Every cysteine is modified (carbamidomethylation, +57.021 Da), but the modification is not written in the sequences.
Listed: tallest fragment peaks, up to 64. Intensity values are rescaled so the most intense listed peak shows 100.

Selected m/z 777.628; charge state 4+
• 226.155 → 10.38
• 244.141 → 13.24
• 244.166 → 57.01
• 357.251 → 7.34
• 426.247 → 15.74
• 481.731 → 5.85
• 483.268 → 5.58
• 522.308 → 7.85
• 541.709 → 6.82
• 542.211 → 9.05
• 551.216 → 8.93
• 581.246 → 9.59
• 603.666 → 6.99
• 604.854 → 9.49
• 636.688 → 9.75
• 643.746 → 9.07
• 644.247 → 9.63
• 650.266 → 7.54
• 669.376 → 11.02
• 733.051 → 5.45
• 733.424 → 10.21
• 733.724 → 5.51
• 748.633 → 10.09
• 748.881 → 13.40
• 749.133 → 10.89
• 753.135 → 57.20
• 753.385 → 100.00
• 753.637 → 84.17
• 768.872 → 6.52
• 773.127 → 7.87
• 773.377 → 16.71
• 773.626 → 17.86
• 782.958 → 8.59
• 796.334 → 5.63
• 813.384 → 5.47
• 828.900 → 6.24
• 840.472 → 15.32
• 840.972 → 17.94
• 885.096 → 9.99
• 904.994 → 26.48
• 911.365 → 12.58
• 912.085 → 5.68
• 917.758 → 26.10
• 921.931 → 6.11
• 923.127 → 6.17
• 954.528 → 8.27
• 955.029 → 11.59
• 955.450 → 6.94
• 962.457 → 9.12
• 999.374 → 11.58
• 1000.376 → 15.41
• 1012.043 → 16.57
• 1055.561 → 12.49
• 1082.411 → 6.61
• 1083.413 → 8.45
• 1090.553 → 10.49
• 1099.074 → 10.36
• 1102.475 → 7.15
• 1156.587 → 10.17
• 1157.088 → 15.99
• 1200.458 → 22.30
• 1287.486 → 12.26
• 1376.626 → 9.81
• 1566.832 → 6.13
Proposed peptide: RSS(+79.97)IGSQDSSDVEDVKEGRLPAEVEIPK [likely, 75%]; else RS(+79.97)SIGSQDSSDVEDVKEGRLPAEVEIPK [unlikely, 20%]
Fragment annotation, taking the likeliest candidate: y2-H2O+ (226.155); b2+ (244.141); y2+ (244.166); y3+ (357.251); b4-H3PO4+ (426.247); b5-H3PO4+ (483.268); y14+++ (522.308); b5+ (581.246); y16+++ (603.666); y11++ (604.854); y17+++ (636.688); b12++ (650.266); y12++ (669.376); y20+++ (733.051); y13++ (733.424); parent-H3PO4++++ (753.135); parent-H3PO4++++ isotope (753.385); parent-H3PO4++++ 2nd isotope (753.637); parent-H2O++++ (773.127); parent-NH3++++ (773.377); parent-NH3++++ isotope (773.626); y14++ (782.958); b7+ (796.334); b8-H3PO4+ (813.384); y15++ (840.472); y15++ isotope (840.972); y16++ (904.994); b8+ (911.365); b25+++ (917.758); y17++ (954.528); y17++ isotope (955.029); b26+++ (955.450); y18++ (1012.043); y19++ (1055.561); y20-NH3++ (1090.553); y20++ (1099.074); b11-H3PO4+ (1102.475); y21++ (1156.587); y21++ isotope (1157.088); b11+ (1200.458)

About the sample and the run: The study's record names Saccharomyces cerevisiae and Homo sapiens. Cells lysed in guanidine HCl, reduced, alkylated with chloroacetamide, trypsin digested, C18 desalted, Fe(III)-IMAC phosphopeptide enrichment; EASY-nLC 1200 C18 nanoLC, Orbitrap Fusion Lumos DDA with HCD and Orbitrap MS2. Conditions of this sample: extract: phosphopeptides (Fe(III)-IMAC enrichment). The instrument was Orbitrap Fusion Lumos.